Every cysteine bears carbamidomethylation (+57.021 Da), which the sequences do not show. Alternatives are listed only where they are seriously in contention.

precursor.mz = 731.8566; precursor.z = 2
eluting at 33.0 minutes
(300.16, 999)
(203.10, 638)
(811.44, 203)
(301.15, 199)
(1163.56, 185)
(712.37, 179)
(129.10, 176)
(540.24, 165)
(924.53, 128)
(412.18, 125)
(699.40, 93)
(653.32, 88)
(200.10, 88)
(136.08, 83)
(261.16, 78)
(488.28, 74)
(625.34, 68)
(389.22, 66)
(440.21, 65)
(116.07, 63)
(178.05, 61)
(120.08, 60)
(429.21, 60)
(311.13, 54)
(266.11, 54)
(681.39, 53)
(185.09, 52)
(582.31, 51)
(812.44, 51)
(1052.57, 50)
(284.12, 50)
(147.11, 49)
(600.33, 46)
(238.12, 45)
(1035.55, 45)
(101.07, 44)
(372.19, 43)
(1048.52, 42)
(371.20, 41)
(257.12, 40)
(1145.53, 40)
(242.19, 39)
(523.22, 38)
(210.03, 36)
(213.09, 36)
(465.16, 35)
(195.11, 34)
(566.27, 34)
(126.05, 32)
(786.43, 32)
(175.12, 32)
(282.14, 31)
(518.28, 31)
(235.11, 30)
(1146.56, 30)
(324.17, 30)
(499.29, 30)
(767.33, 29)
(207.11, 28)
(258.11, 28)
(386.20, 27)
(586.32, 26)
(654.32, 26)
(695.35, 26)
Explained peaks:
203.10: y2 +PS
300.16: y3 +P
242.19: b2 +LK
499.29: b5 +GEA
600.33: b6 +T
699.40: b7 +V
786.43: b8 +S
1163.56: b11 +FDD
185.09: y2-H2O
282.14: y3-H2O
681.39: b7-H2O
195.11: internal PP
207.11: internal SF-CO
213.09: internal DP
235.11: internal SF
258.11: internal GEA
386.20: internal KGEA
465.16: internal SFDD
120.08: Imm-F
Suggested sequence: LKGEATVSFDDPPS [firm, 99%]
Modifications: none
Elemental formula: C64H99N15O24
Calculated mass: 1461.6987 Da
Share of listed intensity explained: 45%
Observed mass: 1461.699 Da
Termini: one end was not made by the enzyme

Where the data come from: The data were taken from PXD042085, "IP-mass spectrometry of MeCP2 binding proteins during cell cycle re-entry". Taxonomy: Mus musculus. Experimental condition: strain: NIH3T3; material: cells; time: 9 hours. Digested with trypsin. Analysis was carried out on Q Exactive.